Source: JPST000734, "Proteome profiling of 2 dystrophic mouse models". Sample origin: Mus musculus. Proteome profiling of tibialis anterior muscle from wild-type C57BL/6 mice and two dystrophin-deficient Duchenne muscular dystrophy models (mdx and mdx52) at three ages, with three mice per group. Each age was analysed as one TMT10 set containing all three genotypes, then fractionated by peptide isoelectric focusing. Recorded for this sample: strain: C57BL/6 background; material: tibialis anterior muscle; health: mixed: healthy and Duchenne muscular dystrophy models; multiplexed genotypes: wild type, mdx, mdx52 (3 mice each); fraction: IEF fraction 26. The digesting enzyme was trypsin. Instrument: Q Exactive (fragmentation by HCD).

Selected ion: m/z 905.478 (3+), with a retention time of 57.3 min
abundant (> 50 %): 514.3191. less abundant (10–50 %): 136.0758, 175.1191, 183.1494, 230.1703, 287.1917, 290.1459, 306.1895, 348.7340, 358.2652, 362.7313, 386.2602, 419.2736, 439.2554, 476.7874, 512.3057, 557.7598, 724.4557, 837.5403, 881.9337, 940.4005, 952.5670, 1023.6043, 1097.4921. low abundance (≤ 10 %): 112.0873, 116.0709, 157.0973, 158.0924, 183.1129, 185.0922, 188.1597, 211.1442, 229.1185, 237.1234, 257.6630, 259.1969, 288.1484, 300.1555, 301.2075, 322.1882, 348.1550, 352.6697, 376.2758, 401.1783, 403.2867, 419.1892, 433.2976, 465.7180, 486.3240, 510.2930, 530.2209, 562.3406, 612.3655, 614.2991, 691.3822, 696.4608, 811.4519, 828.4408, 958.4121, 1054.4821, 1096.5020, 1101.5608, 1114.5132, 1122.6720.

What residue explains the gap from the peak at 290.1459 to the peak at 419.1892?
Gap of 129.0433 observed, consistent with residue mass 129.0426 for glutamate (E).

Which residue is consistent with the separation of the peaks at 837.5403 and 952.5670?
The spacing comes out at 115.0267. That corresponds to aspartate (D), residue mass 115.0269.

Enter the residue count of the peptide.
Its length is 22 residues.

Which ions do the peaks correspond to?
mz,ion
175.1191,y1
290.1459,y2
419.1892,y3
288.1484,y4 2+
352.6697,y5 2+
465.7180,y7 2+
1114.5132,y9
557.7598,y9 2+
614.2991,y10 2+
881.9337,y15 2+
287.1917,b1
386.2602,b2
514.3191,b3
724.4557,b5
837.5403,b6
952.5670,b7
1023.6043,b8
1122.6720,b9
158.0924,y1-NH3
401.1783,y3-H2O
1096.5020,y9-H2O
1097.4921,y9-NH3
259.1969,a1
358.2652,a2
486.3240,a3
696.4608,a5
157.0973,int(PS-CO)
183.1494,int(PL-CO)
185.0922,int(PS)
211.1442,int(PL)
229.1185,int(LD)
300.1555,int(LDA)
439.2554,int(PLLD)
510.2930,int(PLLDA)
530.2209,int(ERED)
112.0873,imm. R-NH3
136.0758,imm. Y
230.1703,tag ion

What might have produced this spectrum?
[TMT6plex]-GVQPLLDAVTTYLPSPEEREDR
Probability: 99%

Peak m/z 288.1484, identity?
At m/z 288.1484 the ion is y4 2+, which denotes the last 4 residues (REDR), charge 2+.

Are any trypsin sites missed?
1 in total, after R19.

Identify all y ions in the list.
y1, y2, y3, y4, y5, y7, y9, y10 and y15.

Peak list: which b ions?
b1, b2, b3, b5, b6, b7, b8 and b9.